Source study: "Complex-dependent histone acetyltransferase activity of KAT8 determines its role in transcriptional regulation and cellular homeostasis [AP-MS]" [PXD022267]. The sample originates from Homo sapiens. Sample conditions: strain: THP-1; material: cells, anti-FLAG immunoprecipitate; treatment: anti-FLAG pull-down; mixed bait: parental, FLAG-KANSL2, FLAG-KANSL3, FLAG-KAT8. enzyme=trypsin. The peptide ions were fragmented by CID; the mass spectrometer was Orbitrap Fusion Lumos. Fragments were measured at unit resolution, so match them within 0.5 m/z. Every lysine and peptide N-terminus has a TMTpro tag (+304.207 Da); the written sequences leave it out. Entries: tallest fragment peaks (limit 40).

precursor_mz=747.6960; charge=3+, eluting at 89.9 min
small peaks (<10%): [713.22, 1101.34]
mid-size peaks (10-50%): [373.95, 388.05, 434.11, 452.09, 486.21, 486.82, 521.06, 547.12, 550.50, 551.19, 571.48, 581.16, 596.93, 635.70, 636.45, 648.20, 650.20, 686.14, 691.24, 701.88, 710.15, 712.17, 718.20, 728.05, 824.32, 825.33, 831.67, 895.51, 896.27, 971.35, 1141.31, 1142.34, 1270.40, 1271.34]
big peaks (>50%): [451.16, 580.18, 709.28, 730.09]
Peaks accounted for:
- y1, 451.16
- y2, 580.18
- y3, 709.28
- b12^2, 831.67
- y8^2 or b9^2, 635.70
- b1, 434.11
- y4, 824.32
- b8^2, 571.48
- b2, 547.12
- b8, 1141.31
- b13^2 or y13-NH3^2, 896.27
- y2 13C, 581.16
- b9 or y8, 1270.40
- y5^2 or b6^2, 486.21
- y1 13C, 452.09
- y4 13C, 825.33
- b4, 691.24
- y5, 971.35
Proposed peptide: ELGSEC(+47.98)GIEFDEEK
Confidence: 60%
Precursor neutral mass: 2240.066 Da